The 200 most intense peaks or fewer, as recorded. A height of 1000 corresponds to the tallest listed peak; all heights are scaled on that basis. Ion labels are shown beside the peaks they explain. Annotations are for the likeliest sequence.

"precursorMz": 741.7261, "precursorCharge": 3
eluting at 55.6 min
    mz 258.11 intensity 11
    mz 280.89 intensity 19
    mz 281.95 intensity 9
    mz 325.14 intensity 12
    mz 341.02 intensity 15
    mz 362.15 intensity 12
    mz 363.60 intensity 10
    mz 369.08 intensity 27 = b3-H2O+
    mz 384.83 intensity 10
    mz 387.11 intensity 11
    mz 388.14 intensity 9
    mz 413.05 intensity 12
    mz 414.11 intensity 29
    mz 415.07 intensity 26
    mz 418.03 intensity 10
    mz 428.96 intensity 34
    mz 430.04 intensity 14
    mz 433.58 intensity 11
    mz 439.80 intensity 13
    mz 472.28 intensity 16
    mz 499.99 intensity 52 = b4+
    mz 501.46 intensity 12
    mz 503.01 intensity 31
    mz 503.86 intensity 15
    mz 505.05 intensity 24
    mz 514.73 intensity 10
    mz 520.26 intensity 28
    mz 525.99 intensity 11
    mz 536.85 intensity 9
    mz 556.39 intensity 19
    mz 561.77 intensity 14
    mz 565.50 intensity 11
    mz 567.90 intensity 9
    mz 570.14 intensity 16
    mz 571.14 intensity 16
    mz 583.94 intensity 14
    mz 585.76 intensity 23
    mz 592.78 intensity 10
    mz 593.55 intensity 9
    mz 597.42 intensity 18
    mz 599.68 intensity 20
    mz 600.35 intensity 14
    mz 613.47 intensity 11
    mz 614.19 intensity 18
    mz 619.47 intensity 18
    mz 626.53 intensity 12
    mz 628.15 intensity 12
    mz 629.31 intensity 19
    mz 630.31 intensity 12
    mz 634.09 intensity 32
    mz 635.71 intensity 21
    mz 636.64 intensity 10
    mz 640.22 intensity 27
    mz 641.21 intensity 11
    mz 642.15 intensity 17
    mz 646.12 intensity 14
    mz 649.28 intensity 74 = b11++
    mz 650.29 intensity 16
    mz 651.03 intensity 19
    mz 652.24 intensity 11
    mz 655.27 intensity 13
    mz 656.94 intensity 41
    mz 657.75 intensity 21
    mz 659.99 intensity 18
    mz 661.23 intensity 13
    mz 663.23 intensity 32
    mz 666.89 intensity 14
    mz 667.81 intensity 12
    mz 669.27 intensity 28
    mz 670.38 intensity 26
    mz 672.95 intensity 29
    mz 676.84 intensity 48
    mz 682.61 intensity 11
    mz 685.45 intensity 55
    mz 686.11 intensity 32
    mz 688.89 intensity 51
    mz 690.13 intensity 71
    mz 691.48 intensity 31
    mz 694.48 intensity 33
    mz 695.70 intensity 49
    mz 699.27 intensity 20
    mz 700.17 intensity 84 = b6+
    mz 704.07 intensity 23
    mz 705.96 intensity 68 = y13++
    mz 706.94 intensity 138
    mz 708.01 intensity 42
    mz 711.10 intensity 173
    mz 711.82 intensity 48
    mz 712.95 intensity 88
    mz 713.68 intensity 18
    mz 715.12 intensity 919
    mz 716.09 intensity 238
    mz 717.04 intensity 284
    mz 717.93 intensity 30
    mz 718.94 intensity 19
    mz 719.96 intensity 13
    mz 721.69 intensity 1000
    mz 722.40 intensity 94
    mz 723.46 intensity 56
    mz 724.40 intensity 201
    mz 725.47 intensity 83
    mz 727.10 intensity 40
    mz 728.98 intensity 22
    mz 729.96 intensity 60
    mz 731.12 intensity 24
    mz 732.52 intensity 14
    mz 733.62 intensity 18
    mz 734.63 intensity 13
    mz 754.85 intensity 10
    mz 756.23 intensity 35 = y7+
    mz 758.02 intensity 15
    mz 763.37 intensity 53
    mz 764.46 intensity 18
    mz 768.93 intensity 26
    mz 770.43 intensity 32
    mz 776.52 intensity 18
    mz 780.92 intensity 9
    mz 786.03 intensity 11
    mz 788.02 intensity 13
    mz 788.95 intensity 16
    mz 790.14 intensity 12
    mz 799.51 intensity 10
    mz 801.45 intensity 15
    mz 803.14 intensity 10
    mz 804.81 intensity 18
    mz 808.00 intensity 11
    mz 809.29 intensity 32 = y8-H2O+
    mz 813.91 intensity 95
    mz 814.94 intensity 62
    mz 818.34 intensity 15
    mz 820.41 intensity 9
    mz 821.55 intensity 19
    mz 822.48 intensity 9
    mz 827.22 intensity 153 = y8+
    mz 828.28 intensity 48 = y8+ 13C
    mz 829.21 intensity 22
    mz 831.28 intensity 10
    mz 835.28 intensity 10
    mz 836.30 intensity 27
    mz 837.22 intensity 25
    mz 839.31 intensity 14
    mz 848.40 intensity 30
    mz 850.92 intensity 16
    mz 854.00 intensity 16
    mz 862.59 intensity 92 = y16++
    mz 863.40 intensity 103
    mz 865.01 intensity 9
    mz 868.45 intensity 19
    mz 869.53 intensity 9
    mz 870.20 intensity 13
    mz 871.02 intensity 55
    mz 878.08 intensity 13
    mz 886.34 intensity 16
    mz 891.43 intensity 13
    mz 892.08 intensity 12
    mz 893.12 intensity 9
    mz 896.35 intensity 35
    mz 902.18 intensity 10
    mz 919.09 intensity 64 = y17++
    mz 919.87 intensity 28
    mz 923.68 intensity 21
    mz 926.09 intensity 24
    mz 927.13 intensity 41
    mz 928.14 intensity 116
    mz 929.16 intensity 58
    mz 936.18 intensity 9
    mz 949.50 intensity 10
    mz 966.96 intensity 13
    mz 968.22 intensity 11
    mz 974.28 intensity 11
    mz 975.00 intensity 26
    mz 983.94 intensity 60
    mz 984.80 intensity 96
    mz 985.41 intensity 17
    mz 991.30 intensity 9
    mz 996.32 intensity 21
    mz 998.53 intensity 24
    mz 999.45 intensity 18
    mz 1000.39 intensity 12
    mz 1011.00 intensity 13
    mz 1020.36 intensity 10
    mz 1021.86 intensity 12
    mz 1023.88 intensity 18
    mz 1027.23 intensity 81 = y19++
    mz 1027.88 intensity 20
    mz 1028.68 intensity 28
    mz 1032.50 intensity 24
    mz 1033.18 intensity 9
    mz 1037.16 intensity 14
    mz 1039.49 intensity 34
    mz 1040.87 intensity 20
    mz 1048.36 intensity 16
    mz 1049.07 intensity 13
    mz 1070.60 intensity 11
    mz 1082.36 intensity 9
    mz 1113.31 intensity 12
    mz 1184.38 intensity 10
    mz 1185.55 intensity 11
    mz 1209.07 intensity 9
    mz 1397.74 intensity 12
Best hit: (cam)-LSEIAELKDQLVAGEHSQAK
Certainty: 85%
Alternatives: other - 15%
Mods: carbamidomethylation on the N-terminus; Formula: C95H159N27O34; Error: +1.0 ppm; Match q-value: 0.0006; Order not fixed by the main ion series: S2-E3, A5-E6, K8-L11, G14-K20

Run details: Peptides were produced with trypsin as the protease. Tandem mass spectra were obtained by CID. The fragment scans are low resolution (about ±0.5 m/z).